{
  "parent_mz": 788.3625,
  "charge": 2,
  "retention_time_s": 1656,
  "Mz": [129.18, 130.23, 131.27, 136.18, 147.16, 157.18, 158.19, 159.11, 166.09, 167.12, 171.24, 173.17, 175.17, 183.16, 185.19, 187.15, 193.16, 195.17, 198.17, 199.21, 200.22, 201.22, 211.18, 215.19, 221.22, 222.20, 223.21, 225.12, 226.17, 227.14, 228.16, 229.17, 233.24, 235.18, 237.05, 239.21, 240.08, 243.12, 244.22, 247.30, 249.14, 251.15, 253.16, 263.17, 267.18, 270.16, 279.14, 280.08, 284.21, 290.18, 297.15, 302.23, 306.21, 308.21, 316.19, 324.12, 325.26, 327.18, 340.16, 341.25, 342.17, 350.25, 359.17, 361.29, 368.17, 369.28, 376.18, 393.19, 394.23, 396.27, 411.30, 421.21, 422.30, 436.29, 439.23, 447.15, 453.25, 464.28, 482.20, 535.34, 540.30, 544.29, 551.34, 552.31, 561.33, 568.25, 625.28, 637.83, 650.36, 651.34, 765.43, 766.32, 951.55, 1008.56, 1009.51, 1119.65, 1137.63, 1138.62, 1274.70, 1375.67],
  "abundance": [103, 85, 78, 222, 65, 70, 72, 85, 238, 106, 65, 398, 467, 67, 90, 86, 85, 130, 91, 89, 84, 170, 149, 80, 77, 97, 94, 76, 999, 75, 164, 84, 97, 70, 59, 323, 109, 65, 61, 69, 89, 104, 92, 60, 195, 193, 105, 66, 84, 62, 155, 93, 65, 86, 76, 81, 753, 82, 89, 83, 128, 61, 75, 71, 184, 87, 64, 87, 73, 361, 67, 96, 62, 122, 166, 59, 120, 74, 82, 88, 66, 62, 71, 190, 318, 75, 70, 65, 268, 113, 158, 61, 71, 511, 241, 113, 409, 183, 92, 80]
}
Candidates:
1) SITHEGWDVNFDR, 99%
Formula: C69H98N20O23 | Monoisotopic mass: 1574.7114 Da | Mass error: -0.6 ppm | Intensity explained: 32% | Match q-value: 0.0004 | Protein: carnitine O-palmitoyltransferase (LOC550695, A0A7M7KYL4) | Observed mass: 1574.710 Da | Peptide ends: one end was not made by the enzyme
Annotation: 157.18: y1-H2O | 158.19: y1-NH3 | 159.11: imm(W) | 173.17: a2 | 175.17: y1 | 183.16: b2-H2O | 201.22: b2 | 284.21: b3-H2O | 290.18: y2 | 302.23: b3 | 411.30: a4 | 421.21: b4-H2O | 439.23: b4 | 540.30: a5 | 551.34: y4 | 568.25: b5 | 625.28: b6 | 637.83: y10(2+) | 650.36: y5 | 651.34: y5+i | 765.43: y6 | 766.32: y6+i | 951.55: y7 | 1008.56: y8 | 1009.51: y8+i | 1137.63: y9 | 1138.62: y9+i | 1274.70: y10 | 1375.67: y11

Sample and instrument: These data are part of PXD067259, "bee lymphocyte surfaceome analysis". The sample is from Apis mellifera. Recorded for this sample: material: hemocytes; extract: cell-surface tryptic shaving peptides. The proteins were cleaved with trypsin. The measurements used Orbitrap Exploris 240 as the mass spectrometer and HCD for fragmentation. Low-resolution MS/MS; allow 0.5 m/z on fragment masses.